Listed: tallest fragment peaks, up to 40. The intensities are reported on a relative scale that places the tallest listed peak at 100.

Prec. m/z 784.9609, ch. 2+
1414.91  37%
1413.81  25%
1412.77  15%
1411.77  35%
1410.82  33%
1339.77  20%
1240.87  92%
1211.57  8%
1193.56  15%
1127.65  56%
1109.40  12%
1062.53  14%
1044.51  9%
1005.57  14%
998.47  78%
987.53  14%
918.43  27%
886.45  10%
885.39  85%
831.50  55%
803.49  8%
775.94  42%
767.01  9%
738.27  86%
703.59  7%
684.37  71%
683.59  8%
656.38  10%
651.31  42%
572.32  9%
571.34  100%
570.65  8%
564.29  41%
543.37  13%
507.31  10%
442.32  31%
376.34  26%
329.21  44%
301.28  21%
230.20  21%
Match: (tmt)-VLELFSSGMK(tmt) [99%]
Mods: a TMT 6/10/11-plex tag on the N-terminus and a TMT 6/10/11-plex tag on K10
Error: +1.5 ppm
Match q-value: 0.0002
Order taken from the database: none
Peak annotations: 571.34 b3 | 738.27 y5 | 885.39 y6 | 998.47 y7 | 684.37 b4 | 1127.65 y8 | 831.50 b5 | 329.21 b1 | 651.31 y4 | 775.94 precursor-H2O 2+ | 564.29 y3 | 442.32 b2 | 918.43 b6 | 376.34 y1 | 301.28 a1 | 1193.56 b9 | 987.53 b7-H2O | 1062.53 b8 | 1005.57 b7 | 543.37 a3 | 507.31 y2 | 886.45 y6 isotope | 656.38 a4 | 572.32 b3 isotope | 1044.51 b8-H2O | 803.49 a5

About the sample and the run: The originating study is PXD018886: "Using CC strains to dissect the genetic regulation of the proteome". Sample species: Mus musculus. Sample conditions: material: liver; strain: Collaborative Cross inbred strains (mixed); mixed: 10 Collaborative Cross mice of both sexes plus pooled reference channel. Proteins were cut into peptides with trypsin. The peptide ions were fragmented by CID; the mass spectrometer was Orbitrap Fusion Lumos. Low-resolution MS/MS; allow 0.5 m/z on fragment masses.